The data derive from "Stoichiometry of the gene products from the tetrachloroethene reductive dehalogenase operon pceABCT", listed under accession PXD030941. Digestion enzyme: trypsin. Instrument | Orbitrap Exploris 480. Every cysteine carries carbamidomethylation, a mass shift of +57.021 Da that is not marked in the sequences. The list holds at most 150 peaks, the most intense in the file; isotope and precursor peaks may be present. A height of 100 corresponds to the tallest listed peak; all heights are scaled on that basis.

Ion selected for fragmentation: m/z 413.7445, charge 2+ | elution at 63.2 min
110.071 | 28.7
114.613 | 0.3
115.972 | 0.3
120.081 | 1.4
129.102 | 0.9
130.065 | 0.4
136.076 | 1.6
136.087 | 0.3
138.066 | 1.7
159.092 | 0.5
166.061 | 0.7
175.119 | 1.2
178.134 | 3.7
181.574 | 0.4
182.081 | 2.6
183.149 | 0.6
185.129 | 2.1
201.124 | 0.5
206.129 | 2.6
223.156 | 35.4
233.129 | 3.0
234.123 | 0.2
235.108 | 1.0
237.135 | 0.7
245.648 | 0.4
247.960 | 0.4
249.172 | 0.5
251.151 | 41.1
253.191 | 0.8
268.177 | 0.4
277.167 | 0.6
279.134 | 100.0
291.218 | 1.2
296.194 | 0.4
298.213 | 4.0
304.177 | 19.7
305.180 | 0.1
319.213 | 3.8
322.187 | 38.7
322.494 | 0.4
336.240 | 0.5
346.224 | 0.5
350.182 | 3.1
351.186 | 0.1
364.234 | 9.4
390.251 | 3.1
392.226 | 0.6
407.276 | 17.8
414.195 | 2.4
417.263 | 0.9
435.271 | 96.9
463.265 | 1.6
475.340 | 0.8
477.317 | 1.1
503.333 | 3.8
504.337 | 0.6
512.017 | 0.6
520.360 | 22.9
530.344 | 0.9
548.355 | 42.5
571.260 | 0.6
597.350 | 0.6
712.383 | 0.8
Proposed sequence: HIALLPY
Probability correct: 98%
Modified residues: none
Molecular formula: C41H63N9O9
Monoisotopic mass: 825.4749 Da
Share of listed intensity explained: 88%
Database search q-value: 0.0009
Observed mass: 825.474 Da
Termini: one end was not made by the enzyme
Residues whose order the peaks leave open: H1-I2
Peaks accounted for:
110.07 → H immonium
136.08 → Y immonium
182.08 → y1
185.13 → int. IA
223.16 → a2
251.15 → b2
279.13 → y2
298.21 → int. IAL
304.18 → b3-H2O
305.18 → b3-H2O 13C
322.19 → b3
407.28 → a4
417.26 → b4-H2O
435.27 → b4
520.36 → a5
530.34 → b5-H2O
548.36 → b5